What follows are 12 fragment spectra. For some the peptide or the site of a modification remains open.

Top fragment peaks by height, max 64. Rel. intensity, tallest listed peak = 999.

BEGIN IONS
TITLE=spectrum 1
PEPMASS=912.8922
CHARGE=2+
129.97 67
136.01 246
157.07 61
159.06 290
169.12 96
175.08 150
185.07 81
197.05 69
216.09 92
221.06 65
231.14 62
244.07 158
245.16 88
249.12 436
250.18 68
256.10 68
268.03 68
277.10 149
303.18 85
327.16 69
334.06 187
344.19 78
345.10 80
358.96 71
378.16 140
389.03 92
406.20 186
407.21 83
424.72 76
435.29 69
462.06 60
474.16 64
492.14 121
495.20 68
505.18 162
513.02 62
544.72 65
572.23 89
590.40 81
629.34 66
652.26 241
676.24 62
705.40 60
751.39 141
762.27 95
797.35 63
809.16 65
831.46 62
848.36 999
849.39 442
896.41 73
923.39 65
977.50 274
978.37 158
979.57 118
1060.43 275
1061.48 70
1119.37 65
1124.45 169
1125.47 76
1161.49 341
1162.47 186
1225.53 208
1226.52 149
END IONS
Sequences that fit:
1) LYGWT[Phospho]M[Oxidation]EPVFVCQR [highly likely, 95%]
Matched intensity: 54%
What each peak is: 175.08 y1 | 303.18 y2 | 406.20 y3 | 505.18 y4 | 652.26 y5 | 751.39 y6 | 848.36 y7 | 424.72 y7^2+ | 977.50 y8 | 1124.45 y9 | 277.10 b2 | 334.06 b3 | 157.07 y1-H2O | 389.03 y3-NH3 | 831.46 y7-NH3 | 249.12 a2 | 492.14 a4 | 136.01 imm. Y | 159.06 imm. W | 849.39 y7 13C | 978.37 y8 13C | 1125.47 y9 13C

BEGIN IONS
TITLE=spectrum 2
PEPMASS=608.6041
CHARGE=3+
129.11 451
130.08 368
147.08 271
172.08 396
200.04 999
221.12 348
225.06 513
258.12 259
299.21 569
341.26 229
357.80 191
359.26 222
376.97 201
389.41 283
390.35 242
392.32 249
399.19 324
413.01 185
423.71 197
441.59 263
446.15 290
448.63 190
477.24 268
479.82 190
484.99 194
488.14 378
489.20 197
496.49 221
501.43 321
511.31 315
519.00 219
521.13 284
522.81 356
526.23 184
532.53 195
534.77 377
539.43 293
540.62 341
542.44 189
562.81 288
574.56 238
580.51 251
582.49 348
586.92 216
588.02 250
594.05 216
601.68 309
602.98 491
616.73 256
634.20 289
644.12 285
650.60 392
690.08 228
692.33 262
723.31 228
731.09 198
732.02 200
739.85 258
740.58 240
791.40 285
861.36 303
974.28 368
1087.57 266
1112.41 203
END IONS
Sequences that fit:
1) QAFLRS[Phospho]VS[Phospho]MPAETAR [about even, 45%]
2) QAFLRS[Phospho]VSMPAET[Phospho]AR [less likely, 10%]
3) QAFLRSVS[Phospho]MPAET[Phospho]AR [less likely, 5%]
4) none of these [about even, 40%]
Localization is not certain.
What each peak is for the first candidate: 644.12 y6 | 521.13 y9^2+ | 200.04 b2 | 392.32 b6^2+ | 441.59 b7^2+ | 172.08 a2 | 602.98 precursor-H2O^3+

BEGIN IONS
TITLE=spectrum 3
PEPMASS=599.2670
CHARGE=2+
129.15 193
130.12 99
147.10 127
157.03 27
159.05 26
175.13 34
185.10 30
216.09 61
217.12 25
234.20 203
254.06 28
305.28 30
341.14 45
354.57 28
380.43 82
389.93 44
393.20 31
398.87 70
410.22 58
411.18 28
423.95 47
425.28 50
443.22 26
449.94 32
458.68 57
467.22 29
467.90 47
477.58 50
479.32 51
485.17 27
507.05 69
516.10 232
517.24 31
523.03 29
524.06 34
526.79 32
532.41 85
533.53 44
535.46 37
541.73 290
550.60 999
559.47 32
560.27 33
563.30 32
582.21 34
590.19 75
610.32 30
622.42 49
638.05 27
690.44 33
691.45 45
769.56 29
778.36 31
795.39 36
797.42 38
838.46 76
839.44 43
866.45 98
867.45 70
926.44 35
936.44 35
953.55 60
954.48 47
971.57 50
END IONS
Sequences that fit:
1) S[Phospho]PSRPNSSASK [more likely than not, 70%]
2) SPS[Phospho]RPNSSASK [less likely, 25%]
Localization is not certain.
What each peak is for the first candidate: 147.10 y1 | 234.20 y2 | 305.28 y3 | 479.32 y5 | 690.44 y7 | 516.10 y10^2+ | 129.15 y1-H2O | 254.06 b3-H3PO4 | 410.22 b4-H3PO4 | 795.39 b8-H3PO4 | 866.45 b9-H3PO4 | 953.55 b10-H3PO4 | 550.60 precursor-H3PO4^2+ | 867.45 b9-H3PO4 13C | 954.48 b10-H3PO4 13C

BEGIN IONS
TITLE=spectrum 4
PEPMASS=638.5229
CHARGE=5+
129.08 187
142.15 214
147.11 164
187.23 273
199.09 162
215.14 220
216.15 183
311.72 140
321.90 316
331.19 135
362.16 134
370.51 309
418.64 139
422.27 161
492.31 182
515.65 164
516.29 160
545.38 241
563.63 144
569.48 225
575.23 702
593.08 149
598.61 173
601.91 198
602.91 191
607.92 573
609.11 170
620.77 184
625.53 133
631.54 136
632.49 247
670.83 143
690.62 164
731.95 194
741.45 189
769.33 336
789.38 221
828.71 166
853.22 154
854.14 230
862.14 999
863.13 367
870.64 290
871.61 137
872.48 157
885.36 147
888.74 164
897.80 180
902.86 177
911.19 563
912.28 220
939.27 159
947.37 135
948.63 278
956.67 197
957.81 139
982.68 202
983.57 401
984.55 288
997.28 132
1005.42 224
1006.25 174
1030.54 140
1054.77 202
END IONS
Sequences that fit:
1) LTSSRPPPFVNTAPQGGRKS[Phospho]PSRPNSSASK [highly likely, 90%]
2) LTSSRPPPFVNT[Phospho]APQGGRKSPSRPNSSASK [less likely, 10%]
Localization is not certain.
Matched intensity: 36%
What each peak is for the first candidate: 147.11 y1 | 1030.54 y10 | 741.45 y13^2+ | 911.19 y17^2+ | 607.92 y17^3+ | 631.54 y18^3+ | 997.28 y19^2+ | 215.14 b2 | 545.38 b5 | 321.90 b6^2+ | 370.51 b7^2+ | 983.57 b9 | 492.31 b9^2+ | 129.08 y1-H2O | 187.23 a2 | 862.14 y17-H3PO4^2+ or y16^2+ | 984.55 b9 13C

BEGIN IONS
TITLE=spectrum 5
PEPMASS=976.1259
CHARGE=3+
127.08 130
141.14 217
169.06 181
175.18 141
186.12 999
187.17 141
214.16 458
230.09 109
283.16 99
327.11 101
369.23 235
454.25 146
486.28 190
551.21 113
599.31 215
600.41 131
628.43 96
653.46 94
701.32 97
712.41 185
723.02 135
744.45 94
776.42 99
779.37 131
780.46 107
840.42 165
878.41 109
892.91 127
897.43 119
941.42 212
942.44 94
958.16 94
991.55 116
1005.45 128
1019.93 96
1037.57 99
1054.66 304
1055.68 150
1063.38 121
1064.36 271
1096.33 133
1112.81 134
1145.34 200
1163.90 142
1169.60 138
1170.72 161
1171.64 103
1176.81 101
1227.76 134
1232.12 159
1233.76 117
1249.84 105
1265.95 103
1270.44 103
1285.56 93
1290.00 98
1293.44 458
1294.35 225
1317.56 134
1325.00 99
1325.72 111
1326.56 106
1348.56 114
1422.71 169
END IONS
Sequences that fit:
1) GEPGKPGPPGLPGSGGSGAIS[Phospho]TATYTT[Phospho]VPR [less likely, 30%]
2) GEPGKPGPPGLPGSGGSGAIST[Phospho]ATYTT[Phospho]VPR [less likely, 25%]
3) GEPGKPGPPGLPGSGGSGAISTAT[Phospho]YTT[Phospho]VPR [less likely, 10%]
4) GEPGKPGPPGLPGSGGSGAISTATY[Phospho]TT[Phospho]VPR [less likely, 5%]
5) none of these [less likely, 30%]
Localization is not certain.
What each peak is for the first candidate: 175.18 y1 | 186.12 y3^2+ | 653.46 y5 | 327.11 y5^2+ | 1293.44 y26^2+ | 1285.56 b15 | 779.37 b19^2+ | 1005.45 b23^2+ | 454.25 y4-H3PO4 | 991.55 y9-H3PO4 | 169.06 b2-H2O

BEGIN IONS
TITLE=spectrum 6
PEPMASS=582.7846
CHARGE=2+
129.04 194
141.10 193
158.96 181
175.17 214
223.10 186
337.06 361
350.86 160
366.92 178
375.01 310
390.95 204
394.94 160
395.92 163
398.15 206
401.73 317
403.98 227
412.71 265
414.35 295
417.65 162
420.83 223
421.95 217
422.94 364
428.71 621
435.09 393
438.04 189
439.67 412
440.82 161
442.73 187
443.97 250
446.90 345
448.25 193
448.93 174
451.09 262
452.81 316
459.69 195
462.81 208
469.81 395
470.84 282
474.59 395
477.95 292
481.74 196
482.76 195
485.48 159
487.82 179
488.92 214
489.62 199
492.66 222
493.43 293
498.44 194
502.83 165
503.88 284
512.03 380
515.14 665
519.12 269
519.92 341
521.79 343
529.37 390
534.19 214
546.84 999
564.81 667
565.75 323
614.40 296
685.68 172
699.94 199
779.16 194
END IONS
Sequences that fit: unassigned

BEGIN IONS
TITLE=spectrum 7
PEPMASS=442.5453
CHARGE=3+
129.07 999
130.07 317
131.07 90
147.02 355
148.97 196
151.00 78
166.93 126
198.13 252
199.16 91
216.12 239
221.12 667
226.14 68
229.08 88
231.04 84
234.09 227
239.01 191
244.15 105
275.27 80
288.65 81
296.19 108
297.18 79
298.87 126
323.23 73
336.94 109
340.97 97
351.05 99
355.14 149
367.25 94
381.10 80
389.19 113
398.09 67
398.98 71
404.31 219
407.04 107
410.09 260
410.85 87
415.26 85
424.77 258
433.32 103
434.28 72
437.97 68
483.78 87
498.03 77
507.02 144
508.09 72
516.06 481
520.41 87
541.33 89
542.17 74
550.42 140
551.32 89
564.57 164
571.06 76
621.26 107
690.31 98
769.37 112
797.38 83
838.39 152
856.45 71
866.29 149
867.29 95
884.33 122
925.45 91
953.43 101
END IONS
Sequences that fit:
1) S[Phospho]PSRPNSSASKK [more likely than not, 70%]
2) SPS[Phospho]RPNSSASKK [less likely, 20%]
3) SPSRPNS[Phospho]SASKK [less likely, 5%]
Localization is not certain.
What each peak is for the first candidate: 147.02 y1 | 275.27 y2 | 433.32 y4 | 520.41 y5 | 129.07 y1-H2O | 415.26 y4-H2O | 571.06 y11-H2O^2+ | 621.26 b6-H3PO4 | 398.09 b8-H3PO4^2+ | 953.43 b10-H3PO4 | 541.33 b11-H3PO4^2+

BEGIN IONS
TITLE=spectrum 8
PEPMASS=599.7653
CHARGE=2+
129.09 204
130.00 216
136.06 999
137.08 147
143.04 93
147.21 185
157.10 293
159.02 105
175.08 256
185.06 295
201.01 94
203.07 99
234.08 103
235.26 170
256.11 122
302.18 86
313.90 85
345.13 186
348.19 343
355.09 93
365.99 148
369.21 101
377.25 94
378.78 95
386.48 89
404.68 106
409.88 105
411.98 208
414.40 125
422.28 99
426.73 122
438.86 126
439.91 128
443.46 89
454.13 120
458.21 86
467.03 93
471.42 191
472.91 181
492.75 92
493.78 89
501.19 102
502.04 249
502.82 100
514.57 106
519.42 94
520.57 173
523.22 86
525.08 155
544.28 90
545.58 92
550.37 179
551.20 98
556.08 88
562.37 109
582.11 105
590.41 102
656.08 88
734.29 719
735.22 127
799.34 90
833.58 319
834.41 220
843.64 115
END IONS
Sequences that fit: unassigned

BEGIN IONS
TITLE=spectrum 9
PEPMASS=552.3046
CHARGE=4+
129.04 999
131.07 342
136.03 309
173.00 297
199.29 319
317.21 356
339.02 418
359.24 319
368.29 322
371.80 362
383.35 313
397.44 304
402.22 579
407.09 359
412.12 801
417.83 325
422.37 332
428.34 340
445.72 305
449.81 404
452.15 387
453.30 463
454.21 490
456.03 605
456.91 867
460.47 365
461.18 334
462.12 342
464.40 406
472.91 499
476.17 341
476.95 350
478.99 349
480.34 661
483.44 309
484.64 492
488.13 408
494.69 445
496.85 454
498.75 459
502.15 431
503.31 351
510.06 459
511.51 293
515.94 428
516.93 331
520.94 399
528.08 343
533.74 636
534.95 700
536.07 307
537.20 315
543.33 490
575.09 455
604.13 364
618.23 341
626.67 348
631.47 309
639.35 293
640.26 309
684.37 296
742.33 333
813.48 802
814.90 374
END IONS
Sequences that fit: not identified

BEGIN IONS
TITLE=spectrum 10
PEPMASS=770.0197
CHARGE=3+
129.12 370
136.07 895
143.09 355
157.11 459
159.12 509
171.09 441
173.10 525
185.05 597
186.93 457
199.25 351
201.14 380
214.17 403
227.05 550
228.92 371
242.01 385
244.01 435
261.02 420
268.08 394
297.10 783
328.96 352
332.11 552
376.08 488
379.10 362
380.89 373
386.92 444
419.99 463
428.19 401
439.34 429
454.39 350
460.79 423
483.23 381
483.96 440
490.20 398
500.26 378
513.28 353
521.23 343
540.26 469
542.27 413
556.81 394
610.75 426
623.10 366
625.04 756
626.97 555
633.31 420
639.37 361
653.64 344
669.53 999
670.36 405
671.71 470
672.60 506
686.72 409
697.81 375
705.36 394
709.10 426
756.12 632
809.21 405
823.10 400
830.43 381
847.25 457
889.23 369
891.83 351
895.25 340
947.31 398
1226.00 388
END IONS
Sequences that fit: none found

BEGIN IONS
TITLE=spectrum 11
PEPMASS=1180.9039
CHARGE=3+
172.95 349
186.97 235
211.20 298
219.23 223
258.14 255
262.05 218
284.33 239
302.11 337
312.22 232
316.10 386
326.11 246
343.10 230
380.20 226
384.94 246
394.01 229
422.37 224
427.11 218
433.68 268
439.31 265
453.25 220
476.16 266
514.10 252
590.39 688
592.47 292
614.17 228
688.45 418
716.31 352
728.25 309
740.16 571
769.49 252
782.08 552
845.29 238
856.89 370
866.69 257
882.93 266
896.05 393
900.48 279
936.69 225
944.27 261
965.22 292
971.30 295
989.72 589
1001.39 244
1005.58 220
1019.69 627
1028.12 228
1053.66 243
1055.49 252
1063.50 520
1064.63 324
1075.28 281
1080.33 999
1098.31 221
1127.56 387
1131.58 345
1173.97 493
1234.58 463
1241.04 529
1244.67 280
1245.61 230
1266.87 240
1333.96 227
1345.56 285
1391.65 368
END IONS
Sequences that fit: none found

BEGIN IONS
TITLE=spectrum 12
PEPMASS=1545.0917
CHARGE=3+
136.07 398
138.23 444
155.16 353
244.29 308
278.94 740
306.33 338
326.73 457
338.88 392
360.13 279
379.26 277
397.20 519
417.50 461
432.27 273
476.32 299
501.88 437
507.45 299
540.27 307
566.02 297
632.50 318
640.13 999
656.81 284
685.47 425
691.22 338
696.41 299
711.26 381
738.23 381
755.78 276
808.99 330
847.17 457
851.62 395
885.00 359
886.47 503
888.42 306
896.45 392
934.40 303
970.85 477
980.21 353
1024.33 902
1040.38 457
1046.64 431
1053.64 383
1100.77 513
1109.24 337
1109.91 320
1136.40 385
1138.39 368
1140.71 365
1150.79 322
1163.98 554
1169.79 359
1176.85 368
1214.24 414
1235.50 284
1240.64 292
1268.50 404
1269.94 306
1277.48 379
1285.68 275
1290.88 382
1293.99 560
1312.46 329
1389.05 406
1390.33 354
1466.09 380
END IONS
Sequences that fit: no confident match

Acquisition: The sample under study is from Mus musculus. For these measurements the instrument was Orbitrap Fusion Lumos. The fragment scans are low resolution (about ±0.5 m/z).